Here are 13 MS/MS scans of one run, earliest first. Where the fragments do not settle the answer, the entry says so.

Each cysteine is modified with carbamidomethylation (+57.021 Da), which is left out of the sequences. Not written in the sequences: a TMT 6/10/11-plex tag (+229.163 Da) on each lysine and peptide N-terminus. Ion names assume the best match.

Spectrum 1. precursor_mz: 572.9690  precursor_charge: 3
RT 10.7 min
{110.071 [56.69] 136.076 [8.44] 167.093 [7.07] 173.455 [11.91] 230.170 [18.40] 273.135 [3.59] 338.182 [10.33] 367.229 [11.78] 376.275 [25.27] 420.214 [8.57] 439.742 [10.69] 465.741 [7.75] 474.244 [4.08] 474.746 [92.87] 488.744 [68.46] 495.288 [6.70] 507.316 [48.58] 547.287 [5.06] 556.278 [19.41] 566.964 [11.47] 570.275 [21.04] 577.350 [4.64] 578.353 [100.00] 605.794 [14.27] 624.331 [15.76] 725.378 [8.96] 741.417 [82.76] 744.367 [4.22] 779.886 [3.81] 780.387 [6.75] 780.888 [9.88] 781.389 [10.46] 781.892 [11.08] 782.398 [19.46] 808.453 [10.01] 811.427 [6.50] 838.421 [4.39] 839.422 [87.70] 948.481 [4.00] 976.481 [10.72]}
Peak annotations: 376.275 [y1] | 507.316 [y2] | 578.353 [y3] | 741.417 [y4] | 439.742 [y5++] | 547.287 [y8++] | 367.229 [b1] | 495.288 [b2] | 624.331 [b3] | 725.378 [b4] | 782.398 [b5] | 839.422 [b6] | 420.214 [b6++] | 976.481 [b7] | 488.744 [b7++] | 570.275 [b8++] | 605.794 [b9++] | 811.427 [a6] | 948.481 [a7] | 566.964 [p-H2O+++] | 110.071 [imm H] | 136.076 [imm Y] | 230.170 [tag ion]
Candidate: HQETGGHYAMK 99%
Chemical formula: C69[13C]8H119N19[15N]2O21S
From protein: cAMP-dependent protein kinase catalytic subunit gamma (PRKACG, P22612)
Organism: Homo sapiens
Measured neutral mass: 1715.885 Da

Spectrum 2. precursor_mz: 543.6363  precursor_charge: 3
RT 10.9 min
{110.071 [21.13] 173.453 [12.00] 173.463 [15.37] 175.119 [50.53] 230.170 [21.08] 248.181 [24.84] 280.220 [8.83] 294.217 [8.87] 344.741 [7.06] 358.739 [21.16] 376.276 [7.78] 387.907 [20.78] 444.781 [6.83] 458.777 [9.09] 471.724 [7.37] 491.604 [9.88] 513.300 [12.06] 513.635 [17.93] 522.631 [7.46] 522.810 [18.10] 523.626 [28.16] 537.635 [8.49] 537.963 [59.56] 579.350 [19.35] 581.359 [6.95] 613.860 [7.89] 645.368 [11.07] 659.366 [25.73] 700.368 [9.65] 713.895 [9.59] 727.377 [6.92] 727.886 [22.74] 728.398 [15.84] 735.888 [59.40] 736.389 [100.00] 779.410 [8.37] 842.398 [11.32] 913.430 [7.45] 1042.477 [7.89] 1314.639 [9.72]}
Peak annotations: 175.119 [y1] | 842.398 [y6] | 913.430 [y7] | 1042.477 [y8] | 294.217 [b1++] | 358.739 [b2++] | 458.777 [b4++] | 522.810 [b5++] | 579.350 [b6++] | 659.366 [b7++] | 537.635 [p-H2O+++] | 537.963 [p-NH3+++] | 110.071 [imm H] | 230.170 [tag ion]
Candidate: KEAEQLCHR 99%
Chemical formula: C63[13C]8H119N19[15N]2O20S
From protein: DEP domain-containing mTOR-interacting protein (DEPTOR, Q8TB45)
Organism: Homo sapiens
Measured neutral mass: 1627.887 Da

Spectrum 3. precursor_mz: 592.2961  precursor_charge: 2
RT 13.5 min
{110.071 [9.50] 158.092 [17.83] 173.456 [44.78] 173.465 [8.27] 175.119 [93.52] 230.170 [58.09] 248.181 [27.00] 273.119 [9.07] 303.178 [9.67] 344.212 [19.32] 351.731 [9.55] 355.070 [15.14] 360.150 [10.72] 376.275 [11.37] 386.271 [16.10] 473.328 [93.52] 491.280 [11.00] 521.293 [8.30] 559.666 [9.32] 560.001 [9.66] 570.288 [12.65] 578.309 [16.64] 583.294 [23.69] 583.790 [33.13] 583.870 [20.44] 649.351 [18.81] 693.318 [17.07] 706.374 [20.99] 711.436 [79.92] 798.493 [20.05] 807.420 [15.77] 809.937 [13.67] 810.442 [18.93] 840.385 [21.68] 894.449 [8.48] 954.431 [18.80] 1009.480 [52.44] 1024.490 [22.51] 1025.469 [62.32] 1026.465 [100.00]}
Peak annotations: 175.119 [y1] | 693.318 [y7] | 840.385 [y8] | 344.212 [b1] | 491.280 [b2] | 578.309 [b3] | 649.351 [b4] | 706.374 [b5] | 807.420 [b6] | 894.449 [b7] | 1009.480 [b8] | 158.092 [y1-NH3] | 273.119 [y2-NH3] | 360.150 [y3-NH3] | 583.294 [p-H2O++] | 583.790 [p-NH3++] | 230.170 [tag ion]
Candidate: NFSAGTSDR 90%
Chemical formula: C46[13C]4H79N14[15N]O18
From protein: Inositol-tetrakisphosphate 1-kinase (ITPK1, Q13572)
Organism: Homo sapiens
Measured neutral mass: 1182.578 Da

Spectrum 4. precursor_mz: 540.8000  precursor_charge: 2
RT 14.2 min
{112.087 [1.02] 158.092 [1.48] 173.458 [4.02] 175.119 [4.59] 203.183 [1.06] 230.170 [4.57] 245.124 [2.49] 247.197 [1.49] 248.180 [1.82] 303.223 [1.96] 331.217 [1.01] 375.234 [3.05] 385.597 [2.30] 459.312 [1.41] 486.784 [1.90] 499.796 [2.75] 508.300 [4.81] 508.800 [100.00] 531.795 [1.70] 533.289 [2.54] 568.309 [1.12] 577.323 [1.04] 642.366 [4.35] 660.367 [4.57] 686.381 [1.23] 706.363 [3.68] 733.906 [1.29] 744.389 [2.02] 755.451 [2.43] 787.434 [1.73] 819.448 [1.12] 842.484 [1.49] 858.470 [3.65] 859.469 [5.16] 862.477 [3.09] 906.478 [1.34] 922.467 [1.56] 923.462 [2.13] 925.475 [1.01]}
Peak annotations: 175.119 [y1] | 375.234 [y3] | 331.217 [b1] | 577.323 [b3] | 706.363 [b4] | 819.448 [b5] | 906.478 [b6] | 158.092 [y1-NH3] | 245.124 [y2-NH3] | 686.381 [y6-CH4SO] | 642.366 [b4-CH4SO] | 755.451 [b5-CH4SO] | 842.484 [b6-CH4SO] | 303.223 [a1] | 508.800 [p-CH4SO++] | 531.795 [p-H2O++] | 112.087 [imm R-NH3] | 230.170 [tag ion]
Candidate: TM[+15.9949]VEISR 80%
Measured neutral mass: 1079.585 Da

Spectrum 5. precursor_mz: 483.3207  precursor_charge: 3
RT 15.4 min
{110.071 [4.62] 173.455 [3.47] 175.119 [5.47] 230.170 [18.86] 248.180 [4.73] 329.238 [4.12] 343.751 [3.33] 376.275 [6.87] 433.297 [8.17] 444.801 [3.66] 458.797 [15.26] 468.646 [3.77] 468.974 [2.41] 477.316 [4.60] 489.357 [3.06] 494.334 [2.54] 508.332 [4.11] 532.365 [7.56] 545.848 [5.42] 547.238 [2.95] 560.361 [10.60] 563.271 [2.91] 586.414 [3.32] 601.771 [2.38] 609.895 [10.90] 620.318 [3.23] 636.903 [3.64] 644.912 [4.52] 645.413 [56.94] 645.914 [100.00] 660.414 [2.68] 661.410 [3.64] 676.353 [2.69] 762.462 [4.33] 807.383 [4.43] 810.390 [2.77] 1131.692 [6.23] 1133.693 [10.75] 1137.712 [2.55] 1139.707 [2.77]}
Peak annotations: 376.275 [y1] | 433.297 [y2] | 532.365 [y3] | 661.410 [y4] | 762.462 [y5] | 560.361 [y6++] | 329.238 [b1] | 343.751 [b2++] | 458.797 [b4++] | 508.332 [b5++] | 477.316 [p-H2O+++] | 230.170 [tag ion]
Candidate: VKTEVGK 99%
Chemical formula: C57[13C]12H121N12[15N]3O17
From protein: DCC-interacting protein 13-beta (APPL2, Q8NEU8)
Organism: Homo sapiens
Measured neutral mass: 1446.940 Da

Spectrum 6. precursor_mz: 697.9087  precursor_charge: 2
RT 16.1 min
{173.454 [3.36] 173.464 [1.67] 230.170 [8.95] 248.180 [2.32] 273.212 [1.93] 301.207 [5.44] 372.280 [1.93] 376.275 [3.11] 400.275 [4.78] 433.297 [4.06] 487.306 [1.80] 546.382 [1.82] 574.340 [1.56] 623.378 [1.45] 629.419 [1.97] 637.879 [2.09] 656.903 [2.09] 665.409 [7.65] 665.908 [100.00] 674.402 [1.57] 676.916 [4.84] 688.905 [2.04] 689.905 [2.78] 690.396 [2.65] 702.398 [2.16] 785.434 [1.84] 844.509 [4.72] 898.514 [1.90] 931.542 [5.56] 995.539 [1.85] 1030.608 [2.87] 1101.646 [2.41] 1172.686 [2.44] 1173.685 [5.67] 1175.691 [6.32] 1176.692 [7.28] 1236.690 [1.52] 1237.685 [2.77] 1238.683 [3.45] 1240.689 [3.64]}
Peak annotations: 376.275 [y1] | 433.297 [y2] | 546.382 [y3] | 995.539 [y7] | 301.207 [b1] | 400.275 [b2] | 487.306 [b3] | 574.340 [b4] | 702.398 [b5] | 629.419 [y4-CH4SO] | 844.509 [y6-CH4SO] | 931.542 [y7-CH4SO] | 1030.608 [y8-CH4SO] | 785.434 [b6-CH4SO] | 898.514 [b7-CH4SO] | 273.212 [a1] | 372.280 [a2] | 674.402 [a5] | 665.908 [p-CH4SO++] | 688.905 [p-H2O++] | 230.170 [tag ion]
Candidate: AVSSQM[+15.9949]IGK 90%
Chemical formula: C54[13C]8H109N13[15N]2O18S
From protein: Succinate--CoA ligase [ADP-forming] subunit beta, mitochondrial (SUCLA2, Q9P2R7)
Organism: Homo sapiens
Measured neutral mass: 1393.803 Da

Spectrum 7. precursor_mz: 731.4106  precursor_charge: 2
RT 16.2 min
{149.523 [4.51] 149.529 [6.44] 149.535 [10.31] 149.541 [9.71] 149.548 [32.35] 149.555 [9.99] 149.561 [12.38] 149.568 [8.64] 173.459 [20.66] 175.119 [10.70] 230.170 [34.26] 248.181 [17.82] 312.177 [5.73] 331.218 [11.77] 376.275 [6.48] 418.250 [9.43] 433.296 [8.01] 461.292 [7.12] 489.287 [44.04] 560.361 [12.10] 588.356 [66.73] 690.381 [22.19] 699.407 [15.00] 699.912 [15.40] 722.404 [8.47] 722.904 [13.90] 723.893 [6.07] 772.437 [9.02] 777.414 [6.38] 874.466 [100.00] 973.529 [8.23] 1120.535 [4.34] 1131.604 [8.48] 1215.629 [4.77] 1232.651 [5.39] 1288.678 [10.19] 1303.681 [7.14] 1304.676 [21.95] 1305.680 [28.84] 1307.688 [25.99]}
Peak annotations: 376.275 [y1] | 433.296 [y2] | 690.381 [y4] | 777.414 [y5] | 874.466 [y6] | 973.529 [y7] | 1131.604 [y9] | 331.218 [b1] | 418.250 [b2] | 489.287 [b3] | 588.356 [b4] | 772.437 [b6] | 461.292 [a3] | 560.361 [a4] | 722.404 [p-H2O++] | 230.170 [tag ion] | 722.904 [p-H2O++ isotope]
Candidate: TSAVPSPCGK 99%
Chemical formula: C57[13C]8H110N14[15N]2O19S
From protein: Very long-chain specific acyl-CoA dehydrogenase, mitochondrial (ACADVL, P49748)
Organism: Homo sapiens
Measured neutral mass: 1460.807 Da

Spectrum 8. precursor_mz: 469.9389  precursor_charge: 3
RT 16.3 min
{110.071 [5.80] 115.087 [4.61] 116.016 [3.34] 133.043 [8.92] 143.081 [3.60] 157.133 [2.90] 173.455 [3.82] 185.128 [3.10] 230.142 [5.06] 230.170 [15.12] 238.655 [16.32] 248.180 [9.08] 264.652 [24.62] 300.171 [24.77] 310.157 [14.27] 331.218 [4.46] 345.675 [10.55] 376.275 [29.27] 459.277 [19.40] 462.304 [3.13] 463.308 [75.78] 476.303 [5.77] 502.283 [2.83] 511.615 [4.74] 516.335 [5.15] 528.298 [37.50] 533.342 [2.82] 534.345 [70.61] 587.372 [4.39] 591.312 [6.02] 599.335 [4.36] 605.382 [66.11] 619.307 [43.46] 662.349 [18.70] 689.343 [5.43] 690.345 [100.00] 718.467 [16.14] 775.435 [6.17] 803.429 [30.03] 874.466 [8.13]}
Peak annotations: 376.275 [y1] | 463.308 [y2] | 534.345 [y3] | 605.382 [y4] | 718.467 [y5] | 331.218 [b1] | 459.277 [b2] | 619.307 [b3] | 690.345 [b4] | 803.429 [b5] | 874.466 [b6] | 516.335 [y3-H2O] | 587.372 [y4-H2O] | 591.312 [a3] | 662.349 [a4] | 775.435 [a5] | 115.087 [AA-CO internal] | 143.081 [AA internal] | 157.133 [AL-CO internal] | 185.128 [AL internal] | 133.043 [imm C(cam)] | 230.170 [tag ion]
Candidate: TQCALAASK 99%
Chemical formula: C54[13C]8H108N14[15N]2O18S
From protein: Vacuolar protein sorting-associated protein 35 (VPS35, Q96QK1)
Organism: Homo sapiens
Measured neutral mass: 1406.795 Da

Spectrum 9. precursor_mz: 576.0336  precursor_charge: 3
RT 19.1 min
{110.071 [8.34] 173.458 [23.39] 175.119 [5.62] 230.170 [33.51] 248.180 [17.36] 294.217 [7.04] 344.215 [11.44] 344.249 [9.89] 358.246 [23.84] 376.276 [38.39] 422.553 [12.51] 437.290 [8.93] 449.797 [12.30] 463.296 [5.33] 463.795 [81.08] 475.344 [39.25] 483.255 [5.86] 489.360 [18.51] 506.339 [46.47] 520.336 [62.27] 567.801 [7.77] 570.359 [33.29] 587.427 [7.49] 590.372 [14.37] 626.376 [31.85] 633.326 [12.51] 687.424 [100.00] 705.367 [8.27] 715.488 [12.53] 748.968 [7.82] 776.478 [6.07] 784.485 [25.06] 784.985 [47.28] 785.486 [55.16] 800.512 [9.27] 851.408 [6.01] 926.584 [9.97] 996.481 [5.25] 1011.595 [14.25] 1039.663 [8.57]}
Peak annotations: 376.276 [y1] | 475.344 [y2] | 590.372 [y3] | 687.424 [y4] | 344.215 [y4++] | 800.512 [y5] | 1011.595 [y7] | 587.427 [b1] | 294.217 [b1++] | 715.488 [b2] | 358.246 [b2++] | 926.584 [b4] | 463.795 [b4++] | 1039.663 [b5] | 520.336 [b5++] | 626.376 [b7++] | 570.359 [p-NH3+++] | 230.170 [tag ion]
Candidate: KQPNLPDVK 99%
Chemical formula: C70[13C]12H139N16[15N]3O20
From protein: ATPase family gene 2 protein homolog A (AFG2A, Q8NB90)
Organism: Homo sapiens
Measured neutral mass: 1725.079 Da

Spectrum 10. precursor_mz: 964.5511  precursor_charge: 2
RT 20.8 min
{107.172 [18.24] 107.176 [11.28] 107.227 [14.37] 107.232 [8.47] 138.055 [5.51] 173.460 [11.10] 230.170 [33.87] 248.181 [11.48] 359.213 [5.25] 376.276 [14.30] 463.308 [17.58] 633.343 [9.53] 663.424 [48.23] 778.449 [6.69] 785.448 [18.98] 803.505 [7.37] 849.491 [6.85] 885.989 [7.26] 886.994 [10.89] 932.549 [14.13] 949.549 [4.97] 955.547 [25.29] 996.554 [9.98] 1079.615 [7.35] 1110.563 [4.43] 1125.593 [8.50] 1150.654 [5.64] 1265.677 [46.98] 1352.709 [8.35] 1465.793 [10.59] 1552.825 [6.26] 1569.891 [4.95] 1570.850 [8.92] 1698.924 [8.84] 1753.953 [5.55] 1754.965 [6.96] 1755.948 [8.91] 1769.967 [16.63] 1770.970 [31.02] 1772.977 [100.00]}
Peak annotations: 376.276 [y1] | 463.308 [y2] | 663.424 [y4] | 778.449 [y5] | 849.491 [y6] | 996.554 [y7] | 1125.593 [y8] | 1569.891 [y10] | 785.448 [y10++] | 359.213 [b1] | 803.505 [b3] | 932.549 [b4] | 1079.615 [b5] | 1150.654 [b6] | 1265.677 [b7] | 633.343 [b7++] | 1352.709 [b8] | 1465.793 [b9] | 1552.825 [b10] | 955.547 [p-H2O++] | 230.170 [tag ion]
Candidate: ESKEFADSISK 99%
Chemical formula: C77[13C]12H145N16[15N]3O27
From protein: A-kinase anchor protein 4 (AKAP4, Q5JQC9)
Organism: Homo sapiens
Measured neutral mass: 1927.088 Da

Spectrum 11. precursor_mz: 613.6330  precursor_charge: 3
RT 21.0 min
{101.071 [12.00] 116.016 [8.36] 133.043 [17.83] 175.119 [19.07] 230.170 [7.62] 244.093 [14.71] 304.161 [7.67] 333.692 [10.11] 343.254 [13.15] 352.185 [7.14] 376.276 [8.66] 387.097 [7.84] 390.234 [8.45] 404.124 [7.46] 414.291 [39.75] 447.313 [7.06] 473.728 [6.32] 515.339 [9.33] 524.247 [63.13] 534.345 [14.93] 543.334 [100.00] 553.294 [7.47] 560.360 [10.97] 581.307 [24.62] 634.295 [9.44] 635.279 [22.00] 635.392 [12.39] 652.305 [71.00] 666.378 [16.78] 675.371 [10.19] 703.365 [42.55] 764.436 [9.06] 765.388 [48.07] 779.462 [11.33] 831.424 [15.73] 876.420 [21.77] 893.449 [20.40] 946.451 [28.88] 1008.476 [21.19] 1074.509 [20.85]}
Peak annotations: 175.119 [y1] | 304.161 [y2] | 524.247 [y4] | 652.305 [y5] | 765.388 [y6] | 893.449 [y7] | 1008.476 [y8] | 343.254 [b1] | 414.291 [b2] | 543.334 [b3] | 703.365 [b4] | 831.424 [b5] | 946.451 [b6] | 1074.509 [b7] | 634.295 [y5-H2O] | 635.279 [y5-NH3] | 876.420 [y7-NH3] | 515.339 [a3] | 675.371 [a4] | 244.093 [QD internal] | 404.124 [CQD internal] | 101.071 [imm Q] | 133.043 [imm C(cam)] | 230.170 [tag ion]
Candidate: LAECQDQLQGYER 99%
Chemical formula: C74[13C]4H124N21[15N]O27S
From protein: Outer dense fiber protein 2 (ODF2, Q5BJF6)
Organism: Homo sapiens
Measured neutral mass: 1837.877 Da

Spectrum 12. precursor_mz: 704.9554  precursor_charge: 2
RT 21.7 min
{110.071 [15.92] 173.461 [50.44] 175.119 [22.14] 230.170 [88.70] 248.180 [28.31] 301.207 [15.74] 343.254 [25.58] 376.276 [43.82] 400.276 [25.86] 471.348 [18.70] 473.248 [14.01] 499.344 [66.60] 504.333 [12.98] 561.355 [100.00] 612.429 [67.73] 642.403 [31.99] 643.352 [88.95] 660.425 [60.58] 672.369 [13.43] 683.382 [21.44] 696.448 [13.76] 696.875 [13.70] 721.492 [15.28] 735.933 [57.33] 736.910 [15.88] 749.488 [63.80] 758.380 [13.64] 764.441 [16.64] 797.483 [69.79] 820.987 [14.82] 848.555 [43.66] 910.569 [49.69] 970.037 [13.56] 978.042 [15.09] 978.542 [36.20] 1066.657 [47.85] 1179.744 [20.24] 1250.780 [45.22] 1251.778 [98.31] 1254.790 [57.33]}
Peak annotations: 376.276 [y1] | 504.333 [y2] | 561.355 [y3] | 660.425 [y4] | 797.483 [y5] | 910.569 [y6] | 1066.657 [y8] | 343.254 [b1] | 400.276 [b2] | 499.344 [b3] | 612.429 [b4] | 749.488 [b5] | 848.555 [b6] | 471.348 [a3] | 721.492 [a5] | 696.448 [p-NH3++] | 110.071 [imm H] | 230.170 [tag ion]
Candidate: LGVLHVGQK 99%
Chemical formula: C59[13C]8H115N15[15N]2O15
From protein: Phosphatidylinositol-3-phosphatase SAC1 (SACM1L, Q9NTJ5)
Organism: Homo sapiens
Measured neutral mass: 1407.896 Da

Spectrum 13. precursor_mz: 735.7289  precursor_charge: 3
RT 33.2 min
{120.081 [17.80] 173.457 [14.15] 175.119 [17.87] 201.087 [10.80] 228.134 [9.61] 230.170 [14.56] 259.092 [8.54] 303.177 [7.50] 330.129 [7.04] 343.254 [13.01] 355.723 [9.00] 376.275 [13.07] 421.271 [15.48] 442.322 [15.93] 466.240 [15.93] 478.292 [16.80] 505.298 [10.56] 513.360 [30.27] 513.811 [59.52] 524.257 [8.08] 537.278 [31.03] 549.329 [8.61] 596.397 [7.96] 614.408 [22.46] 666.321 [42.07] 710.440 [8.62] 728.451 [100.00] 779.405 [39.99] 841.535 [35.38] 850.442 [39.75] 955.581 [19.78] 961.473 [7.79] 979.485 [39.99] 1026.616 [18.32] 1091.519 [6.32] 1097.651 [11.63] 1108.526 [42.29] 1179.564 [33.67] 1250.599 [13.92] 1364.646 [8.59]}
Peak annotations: 175.119 [y1] | 303.177 [y2] | 466.240 [y3] | 537.278 [y4] | 666.321 [y5] | 779.405 [y6] | 850.442 [y7] | 979.485 [y8] | 1108.526 [y9] | 1179.564 [y10] | 1250.599 [y11] | 1364.646 [y12] | 343.254 [b1] | 442.322 [b2] | 513.360 [b3] | 614.408 [b4] | 728.451 [b5] | 841.535 [b6] | 955.581 [b7] | 1026.616 [b8] | 1097.651 [b9] | 961.473 [y8-H2O] | 596.397 [b4-H2O] | 710.440 [b5-H2O] | 201.087 [AE internal] | 228.134 [NL internal] | 259.092 [EE internal] | 330.129 [AEE internal] | 230.170 [tag ion]
Candidate: IVATNLNAAEEALEAYQR 99%
Chemical formula: C93[13C]4H158N25[15N]O32
From protein: Cilia- and flagella-associated protein 44 (CFAP44, Q96MT7)
Organism: Homo sapiens
Measured neutral mass: 2204.165 Da

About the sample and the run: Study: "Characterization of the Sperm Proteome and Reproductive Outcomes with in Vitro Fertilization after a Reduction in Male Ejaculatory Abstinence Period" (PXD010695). The sample was obtained from Homo sapiens. Conditions of this sample: material: sperm from semen; clinical group: normal. Enzyme: trypsin. Spectra were recorded on Orbitrap Fusion using HCD fragmentation.